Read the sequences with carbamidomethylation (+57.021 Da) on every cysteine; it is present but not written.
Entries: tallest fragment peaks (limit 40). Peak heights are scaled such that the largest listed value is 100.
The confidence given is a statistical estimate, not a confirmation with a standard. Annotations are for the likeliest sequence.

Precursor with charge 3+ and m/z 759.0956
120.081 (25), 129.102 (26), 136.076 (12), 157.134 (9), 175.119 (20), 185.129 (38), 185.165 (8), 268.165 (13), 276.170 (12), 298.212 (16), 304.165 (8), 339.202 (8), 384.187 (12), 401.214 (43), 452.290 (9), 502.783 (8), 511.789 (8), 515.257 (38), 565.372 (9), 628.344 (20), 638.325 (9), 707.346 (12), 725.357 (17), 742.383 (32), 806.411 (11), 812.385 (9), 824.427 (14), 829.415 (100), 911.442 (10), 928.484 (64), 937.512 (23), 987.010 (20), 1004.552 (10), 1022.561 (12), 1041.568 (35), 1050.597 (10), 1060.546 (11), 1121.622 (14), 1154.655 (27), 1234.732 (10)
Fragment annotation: 829.415 -> y7, 928.484 -> y8, 401.214 -> y3, 515.257 -> y4, 185.129 -> b2, 1041.568 -> y9, 742.383 -> y6, 1154.655 -> y10, 175.119 -> y1, 628.344 -> y5, 725.357 -> y6-NH3, 298.212 -> b3, 1121.622 -> b13, 268.165 -> int(LPG), 384.187 -> y3-NH3, 1022.561 -> b12, 1004.552 -> b12-H2O, 157.134 -> a2, 812.385 -> y7-NH3, 452.290 -> b5, 565.372 -> b6, 339.202 -> int(ALPG), 304.165 -> y2
Candidates, best first:
* IALPGLAGAGNSVLLVSNLNPER (confidence 0.99)
Calculated monoisotopic mass: 2274.2696 Da | Matched intensity: 71% | Backbone bonds with an ion: 15 of 22 | Protein: Polypyrimidine tract-binding protein 1 (PTBP1, A0A9L0S312) | Residues: 498-520 | Organism: Equus caballus | Measured neutral mass: 2274.265 Da | Stretches of unproven order: I1-A2, P4-G5, A7-S12

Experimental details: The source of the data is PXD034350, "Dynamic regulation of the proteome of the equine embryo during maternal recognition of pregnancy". The origin of the sample is Equus caballus. Conditions of this sample: material: embryo (conceptus). The sample was digested using trypsin. Acquired on Q Exactive HF with HCD.